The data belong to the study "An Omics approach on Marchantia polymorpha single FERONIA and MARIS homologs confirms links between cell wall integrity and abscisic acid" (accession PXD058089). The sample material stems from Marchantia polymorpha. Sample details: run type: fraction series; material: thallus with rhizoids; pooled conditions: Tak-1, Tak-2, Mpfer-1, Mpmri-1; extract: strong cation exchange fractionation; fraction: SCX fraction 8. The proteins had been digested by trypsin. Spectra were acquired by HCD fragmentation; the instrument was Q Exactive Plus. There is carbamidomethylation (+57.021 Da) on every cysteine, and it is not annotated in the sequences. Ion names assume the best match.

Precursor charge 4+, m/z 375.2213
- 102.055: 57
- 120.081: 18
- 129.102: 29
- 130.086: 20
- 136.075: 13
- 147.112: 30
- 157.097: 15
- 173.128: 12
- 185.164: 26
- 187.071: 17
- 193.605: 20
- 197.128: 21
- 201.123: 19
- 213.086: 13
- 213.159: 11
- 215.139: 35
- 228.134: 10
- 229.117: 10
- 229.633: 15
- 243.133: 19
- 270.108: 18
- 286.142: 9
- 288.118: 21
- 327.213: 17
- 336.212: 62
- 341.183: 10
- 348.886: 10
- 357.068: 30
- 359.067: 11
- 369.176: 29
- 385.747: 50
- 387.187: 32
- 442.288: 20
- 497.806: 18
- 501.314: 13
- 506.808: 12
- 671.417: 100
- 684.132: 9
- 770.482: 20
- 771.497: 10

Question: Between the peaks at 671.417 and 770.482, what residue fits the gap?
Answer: The gap is 99.065, which matches valine (V), residue mass 99.068.

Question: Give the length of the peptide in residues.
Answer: Length: 14 residues.

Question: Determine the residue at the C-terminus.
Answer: K, that is, lysine.

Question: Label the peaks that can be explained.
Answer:
mz,ion
147.112,y_1+
501.314,y_4+
671.417,y_6+
336.212,y_6++
770.482,y_7+
385.747,y_7++
442.288,y_8++
506.808,y_9++
157.097,b_2+
286.142,b_3+
387.187,b_4+
130.086,y_1-NH3+
497.806,y_9-H2O++
369.176,b_4-H2O+
129.102,a_2+
173.128,int TV-CO
185.164,int LV-CO
187.071,int GE
201.123,int TV
213.159,int LV
215.139,int EL-CO
229.117,int VE
243.133,int EL
270.108,int GET-H2O
288.118,int GET
327.213,int GLR
102.055,Imm-E

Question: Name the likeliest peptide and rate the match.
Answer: VGETVELVGLRPTK - confident, 99%

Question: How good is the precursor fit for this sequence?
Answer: The m/z calculates to 375.2213, so the error is -0.1 ppm.

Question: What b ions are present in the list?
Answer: b2, b3 and b4.

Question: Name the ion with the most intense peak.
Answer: m/z 671.417 is identified as y_6+, representing the last 6 residues (GLRPTK), charge 1+.